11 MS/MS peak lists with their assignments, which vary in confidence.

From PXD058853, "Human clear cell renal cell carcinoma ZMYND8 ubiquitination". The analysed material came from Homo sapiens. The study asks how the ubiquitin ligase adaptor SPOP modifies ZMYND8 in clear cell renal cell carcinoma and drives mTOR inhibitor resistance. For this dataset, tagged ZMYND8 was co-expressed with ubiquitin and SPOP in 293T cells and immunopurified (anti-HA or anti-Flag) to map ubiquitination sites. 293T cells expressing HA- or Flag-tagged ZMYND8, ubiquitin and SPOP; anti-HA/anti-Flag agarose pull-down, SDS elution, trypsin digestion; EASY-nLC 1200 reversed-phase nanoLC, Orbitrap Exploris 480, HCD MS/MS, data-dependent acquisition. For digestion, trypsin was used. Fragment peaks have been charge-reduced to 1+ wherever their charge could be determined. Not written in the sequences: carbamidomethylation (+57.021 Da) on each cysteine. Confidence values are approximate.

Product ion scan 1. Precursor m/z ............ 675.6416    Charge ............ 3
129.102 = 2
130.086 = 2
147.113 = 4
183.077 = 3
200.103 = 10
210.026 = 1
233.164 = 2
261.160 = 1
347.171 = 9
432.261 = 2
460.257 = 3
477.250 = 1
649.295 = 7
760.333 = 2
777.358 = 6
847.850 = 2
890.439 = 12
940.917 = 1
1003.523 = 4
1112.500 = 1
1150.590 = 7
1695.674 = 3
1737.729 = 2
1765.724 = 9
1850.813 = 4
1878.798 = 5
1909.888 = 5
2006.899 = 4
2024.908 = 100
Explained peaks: 147.113 is y1 +K, 1112.500 is y9, 1909.888 is y17, 847.850 is b15^2, 1765.724 is b16 +A, 1878.798 is b17 +I, 129.102 is y1-18, 130.086 is y1-17, 1737.729 is a16, 1850.813 is a17, 2024.908 is precursor
Sequence: DNTRPGANSPEMWSEAIK, carrying a sodium ion in place of a proton (+21.982 Da) at an undetermined site (40%) / other (60%)

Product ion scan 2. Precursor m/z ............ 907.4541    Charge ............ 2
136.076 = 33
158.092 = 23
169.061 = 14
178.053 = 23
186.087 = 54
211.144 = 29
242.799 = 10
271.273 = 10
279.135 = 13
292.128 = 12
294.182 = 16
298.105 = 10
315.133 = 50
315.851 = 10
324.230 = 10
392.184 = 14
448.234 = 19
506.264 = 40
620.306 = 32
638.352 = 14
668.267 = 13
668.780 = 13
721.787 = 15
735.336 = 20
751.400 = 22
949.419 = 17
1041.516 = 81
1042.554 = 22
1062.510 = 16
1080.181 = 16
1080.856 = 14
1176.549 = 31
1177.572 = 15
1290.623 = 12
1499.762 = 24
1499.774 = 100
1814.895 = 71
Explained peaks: 294.182 is y2 +FK, 506.264 is y4 +PD, 620.306 is y5 +N, 735.336 is y6 +N(+0.98), 949.419 is y8 +DV, 1062.510 is y9 +L, 1176.549 is y10 +N, 1499.774 is y13 +PLI, 186.087 is b2 +NA, 315.133 is b3 +E, 638.352 is b6 +PLI, 392.184 is y3-17, 169.061 is b2-17, 298.105 is b3-17, 1177.572 is b11-17, 1290.623 is b12-18, 158.092 is a2, 211.144 is int PL, 324.230 is int PLI
Sequence: NAEPLINLDVN(+0.98)NPDFK (95%) / NAEPLINLDVNN(+0.98)PDFK (5%)
Modified residues: deamidation on N11 | Precursor error: +2.3 ppm | Protein match: RNA transcription, translation and transport factor protein (RTRAF, Q9Y224) | Protein's organism: Homo sapiens

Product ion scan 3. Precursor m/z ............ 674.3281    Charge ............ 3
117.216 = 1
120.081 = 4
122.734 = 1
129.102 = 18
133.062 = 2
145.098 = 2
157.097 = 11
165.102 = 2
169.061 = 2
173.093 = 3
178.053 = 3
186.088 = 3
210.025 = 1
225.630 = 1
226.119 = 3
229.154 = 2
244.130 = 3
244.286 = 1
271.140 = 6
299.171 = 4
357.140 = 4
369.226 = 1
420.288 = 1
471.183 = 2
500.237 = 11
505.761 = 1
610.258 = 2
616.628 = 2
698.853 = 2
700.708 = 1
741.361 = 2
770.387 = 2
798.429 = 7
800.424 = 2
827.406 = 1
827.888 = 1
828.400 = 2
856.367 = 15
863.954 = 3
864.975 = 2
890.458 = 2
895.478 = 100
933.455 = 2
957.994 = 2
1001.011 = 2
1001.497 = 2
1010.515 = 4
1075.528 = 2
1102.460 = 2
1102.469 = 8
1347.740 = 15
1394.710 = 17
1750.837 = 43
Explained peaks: 798.429 is y6, 895.478 is y7 +P, 1010.515 is y8 +D, 505.761 is y8^2, 1394.710 is y12, 741.361 is y13^2 +S, 827.406 is y15^2 +DG, 1750.837 is y16 +P, 157.097 is b2 +GV, 271.140 is b3 +N, 610.258 is b7-17, 129.102 is a2, 357.140 is int PDGS, 500.237 is int PSSLD, 120.081 is immonium F
Sequence: GVNPDGSPSSLDPPEHLFR (90%)
Modified residues: none | Precursor error: -1.3 ppm | Protein match: Regulator of nonsense transcripts 2 (UPF2, Q9HAU5) | Protein's organism: Homo sapiens

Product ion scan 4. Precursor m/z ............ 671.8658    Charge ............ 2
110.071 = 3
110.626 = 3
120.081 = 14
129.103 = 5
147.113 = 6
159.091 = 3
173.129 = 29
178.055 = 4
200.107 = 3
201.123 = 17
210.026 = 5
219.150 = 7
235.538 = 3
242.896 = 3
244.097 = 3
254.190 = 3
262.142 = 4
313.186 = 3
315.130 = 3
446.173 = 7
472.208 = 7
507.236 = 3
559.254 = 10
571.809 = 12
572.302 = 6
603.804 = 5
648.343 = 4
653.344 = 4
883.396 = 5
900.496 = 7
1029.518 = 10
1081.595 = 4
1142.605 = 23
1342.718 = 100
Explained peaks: 147.113 is y1 +K, 262.142 is y2 +D, 1029.518 is y8, 1142.605 is y9 +L, 571.809 is y9^2, 201.123 is b2 +TV, 1081.595 is b9, 129.103 is y1-18, 173.129 is a2, 1342.718 is precursor
Sequence: TVLELQYVLDK plus a sodium ion in place of a proton (+21.982 Da), site not determined (40%) / other (60%)

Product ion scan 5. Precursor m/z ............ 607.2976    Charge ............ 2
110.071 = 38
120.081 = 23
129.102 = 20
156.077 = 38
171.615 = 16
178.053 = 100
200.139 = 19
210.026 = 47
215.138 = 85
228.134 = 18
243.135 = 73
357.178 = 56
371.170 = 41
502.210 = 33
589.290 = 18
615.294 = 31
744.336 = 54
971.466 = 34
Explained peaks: 156.077 is y1 +H, 371.170 is y3 +SQ, 502.210 is y4 +M, 615.294 is y5 +L, 744.336 is y6 +E, 971.466 is y8 +NL, 243.135 is b2 +IE, 357.178 is b3 +N, 215.138 is a2, 200.139 is int NL-28, 228.134 is int NL, 110.071 is immonium H
Sequence: IENLELMSQH (99%)
Modified residues: none | Precursor error: -0.2 ppm | Protein match: Pre-mRNA-splicing factor SPF27 (BCAS2, O75934) | Protein's organism: Homo sapiens

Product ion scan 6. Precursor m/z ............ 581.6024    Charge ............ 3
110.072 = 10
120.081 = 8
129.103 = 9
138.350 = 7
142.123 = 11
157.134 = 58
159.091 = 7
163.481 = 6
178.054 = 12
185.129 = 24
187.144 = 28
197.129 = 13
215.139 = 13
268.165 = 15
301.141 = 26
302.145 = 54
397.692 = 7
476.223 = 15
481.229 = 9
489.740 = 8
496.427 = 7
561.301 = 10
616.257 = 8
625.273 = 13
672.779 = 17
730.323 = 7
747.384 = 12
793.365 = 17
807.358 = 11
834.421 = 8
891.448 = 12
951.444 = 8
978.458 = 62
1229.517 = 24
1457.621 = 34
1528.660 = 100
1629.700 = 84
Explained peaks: 625.273 is y5, 793.365 is y7 +PA, 672.779 is y11^2, 1457.621 is y12 +L, 1528.660 is y13 +A, 1629.700 is y14 +T, 215.139 is b2 +LT, 129.103 is y1-18, 197.129 is b2-18, 268.165 is b3-18, 187.144 is a2, 157.134 is int AL-28, 185.129 is int AL, 110.072 is immonium H, 120.081 is immonium F
Sequence: LTALDYHNPAGFNCK plus a sodium ion in place of a proton (+21.982 Da), site not determined (40%) / other (60%)

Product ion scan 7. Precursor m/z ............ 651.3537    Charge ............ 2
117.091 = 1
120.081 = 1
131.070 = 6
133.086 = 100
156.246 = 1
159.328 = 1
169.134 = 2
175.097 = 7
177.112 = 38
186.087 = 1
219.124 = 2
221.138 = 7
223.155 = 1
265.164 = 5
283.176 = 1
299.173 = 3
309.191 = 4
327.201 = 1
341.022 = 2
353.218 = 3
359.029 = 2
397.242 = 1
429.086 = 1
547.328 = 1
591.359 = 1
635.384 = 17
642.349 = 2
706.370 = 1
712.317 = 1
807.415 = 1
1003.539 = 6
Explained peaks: 706.370 is y5, 807.415 is y6 +T, 1003.539 is y8 +PV, 186.087 is b2 +QG, 299.173 is b3 +L, 642.349 is precursor-18^2, 120.081 is immonium F
Sequence: QGLPVTPTFWR (70%) / other (30%)

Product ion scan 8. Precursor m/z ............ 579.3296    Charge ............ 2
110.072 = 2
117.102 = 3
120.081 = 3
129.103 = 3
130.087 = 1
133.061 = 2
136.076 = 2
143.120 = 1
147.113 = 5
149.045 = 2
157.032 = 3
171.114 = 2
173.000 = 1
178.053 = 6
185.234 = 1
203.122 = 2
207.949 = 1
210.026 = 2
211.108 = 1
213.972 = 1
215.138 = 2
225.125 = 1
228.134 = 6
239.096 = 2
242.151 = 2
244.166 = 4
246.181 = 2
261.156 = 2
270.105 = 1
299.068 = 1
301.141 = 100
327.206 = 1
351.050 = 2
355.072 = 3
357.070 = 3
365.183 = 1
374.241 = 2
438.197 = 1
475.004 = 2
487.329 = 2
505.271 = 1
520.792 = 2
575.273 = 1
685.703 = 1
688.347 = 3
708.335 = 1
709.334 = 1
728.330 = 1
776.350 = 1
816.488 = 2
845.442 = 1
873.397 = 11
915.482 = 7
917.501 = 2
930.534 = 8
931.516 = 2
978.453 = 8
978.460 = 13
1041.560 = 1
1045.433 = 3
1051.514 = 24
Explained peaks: 147.113 is y1 +K, 246.181 is y2 +V, 374.241 is y3 +Q, 487.329 is y4 +L, 816.488 is y7 +DTL, 930.534 is y8 +N, 228.134 is b2 +VQ, 129.103 is y1-18, 130.087 is y1-17, 1041.560 is y9-17, 520.792 is y9-18^2, 211.108 is b2-17
Sequence: VQNDTLLQVK (90%)
Modified residues: none | Precursor error: -0.5 ppm | Protein match: Histone H1.10 (H1-10, Q92522) | Protein's organism: Homo sapiens

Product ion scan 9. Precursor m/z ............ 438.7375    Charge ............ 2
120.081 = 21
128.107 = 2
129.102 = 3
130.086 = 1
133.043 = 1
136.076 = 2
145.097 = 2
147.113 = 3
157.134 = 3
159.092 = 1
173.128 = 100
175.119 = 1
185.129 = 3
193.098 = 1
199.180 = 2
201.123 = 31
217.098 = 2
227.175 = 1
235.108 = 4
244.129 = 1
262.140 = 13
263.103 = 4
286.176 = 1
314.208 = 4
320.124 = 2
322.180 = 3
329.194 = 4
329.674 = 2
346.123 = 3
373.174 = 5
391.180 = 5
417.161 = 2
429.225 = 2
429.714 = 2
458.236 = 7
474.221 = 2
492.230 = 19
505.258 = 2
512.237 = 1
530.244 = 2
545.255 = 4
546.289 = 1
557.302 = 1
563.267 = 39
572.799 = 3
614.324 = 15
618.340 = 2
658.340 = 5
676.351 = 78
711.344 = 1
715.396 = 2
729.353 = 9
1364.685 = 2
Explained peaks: 147.113 is y1 +K, 262.140 is y2 +D, 391.180 is y3 +E, 492.230 is y4 +T, 563.267 is y5 +A, 676.351 is y6 +L, 201.123 is b2 +SL, 314.208 is b3 +L, 129.102 is y1-18, 130.086 is y1-17, 244.129 is y2-18, 373.174 is y3-18, 474.221 is y4-18, 545.255 is y5-18, 658.340 is y6-18, 329.674 is y6-18^2, 173.128 is a2, 157.134 is int LA-28, 185.129 is int LA, 199.180 is int LL-28, 227.175 is int LL, 286.176 is int LAT, 346.123 is int TED, 417.161 is int ATED
Sequence: SLLATEDK (99%)
Modified residues: none | Precursor error: +0.5 ppm | Protein match: Poly [ADP-ribose] polymerase 1 (PARP1, P09874) | Protein's organism: Homo sapiens

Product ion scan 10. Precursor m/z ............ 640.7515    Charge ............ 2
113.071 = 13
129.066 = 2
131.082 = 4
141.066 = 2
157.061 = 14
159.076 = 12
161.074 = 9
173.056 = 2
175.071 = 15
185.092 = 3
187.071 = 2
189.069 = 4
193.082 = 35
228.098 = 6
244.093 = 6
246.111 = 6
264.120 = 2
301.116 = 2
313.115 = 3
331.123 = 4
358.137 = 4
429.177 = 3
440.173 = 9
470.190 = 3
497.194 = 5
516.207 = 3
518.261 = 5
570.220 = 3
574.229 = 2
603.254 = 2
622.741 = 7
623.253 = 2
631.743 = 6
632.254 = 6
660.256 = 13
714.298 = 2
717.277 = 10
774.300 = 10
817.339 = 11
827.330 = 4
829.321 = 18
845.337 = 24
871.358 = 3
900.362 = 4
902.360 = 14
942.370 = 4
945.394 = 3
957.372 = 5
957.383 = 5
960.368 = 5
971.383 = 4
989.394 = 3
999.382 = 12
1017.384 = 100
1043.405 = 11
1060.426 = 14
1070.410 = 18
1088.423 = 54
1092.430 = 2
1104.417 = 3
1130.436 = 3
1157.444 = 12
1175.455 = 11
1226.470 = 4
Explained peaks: 193.082 is y2 +SS, 264.120 is y3 +A, 1092.430 is y13, 189.069 is b2 +GM, 440.173 is b5 +GGH, 497.194 is b6 +G, 660.256 is b7 +Y, 717.277 is b8 +G, 774.300 is b9 +G, 845.337 is b10 +A, 902.360 is b11 +G, 1017.384 is b12 +D, 1088.423 is b13 +A, 1175.455 is b14 +S, 175.071 is y2-18, 246.111 is y3-18, 827.330 is b10-18, 999.382 is b12-18, 1070.410 is b13-18, 1157.444 is b14-18, 161.074 is a2, 817.339 is a10, 989.394 is a12, 1060.426 is a13, 631.743 is precursor-18^2, 129.066 is int GA, 131.082 is int AS-28, 141.066 is int AS-18, 159.076 is int AS, 173.056 is int GD, 187.071 is int DA, 244.093 is int AGD, 301.116 is int GAGD, 331.123 is int GDAS
Sequence: GMGGHGYGGAGDASS (99%)
Modified residues: none | Precursor error: -0.2 ppm | Protein match: Heterogeneous nuclear ribonucleoprotein H3 (HNRNPH3, P31942) | Protein's organism: Homo sapiens

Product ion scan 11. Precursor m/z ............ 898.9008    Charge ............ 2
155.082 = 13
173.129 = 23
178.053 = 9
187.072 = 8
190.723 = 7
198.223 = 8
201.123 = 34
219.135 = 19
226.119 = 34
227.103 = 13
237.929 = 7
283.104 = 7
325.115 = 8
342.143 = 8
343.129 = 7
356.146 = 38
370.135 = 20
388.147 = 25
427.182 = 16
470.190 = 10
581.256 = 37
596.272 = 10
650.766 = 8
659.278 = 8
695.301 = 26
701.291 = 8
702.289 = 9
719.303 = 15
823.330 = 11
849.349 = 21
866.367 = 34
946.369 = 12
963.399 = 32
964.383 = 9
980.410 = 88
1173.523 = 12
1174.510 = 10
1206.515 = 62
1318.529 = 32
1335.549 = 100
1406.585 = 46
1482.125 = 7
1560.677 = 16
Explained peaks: 219.135 is y2 +VT, 187.072 is b2 +EG, 388.147 is b4 +NS, 719.303 is b7 +PSF, 866.367 is b8 +F, 980.410 is b9 +N, 1206.515 is b11 +PE, 1335.549 is b12 +E, 1406.585 is b13 +A, 201.123 is y2-18, 283.104 is b3-18, 370.135 is b4-18, 701.291 is b7-18, 849.349 is b8-17, 1318.529 is b12-17, 1560.677 is b15-18, 227.103 is int PE, 356.146 is int PEE, 427.182 is int PEEA, 470.190 is int NPEE
Sequence: EGNSPSFFNPEEAATVT (99%)
Modified residues: none | Precursor error: -1.7 ppm | Protein match: Helicase MOV-10 (MOV10, Q9HCE1) | Protein's organism: Homo sapiens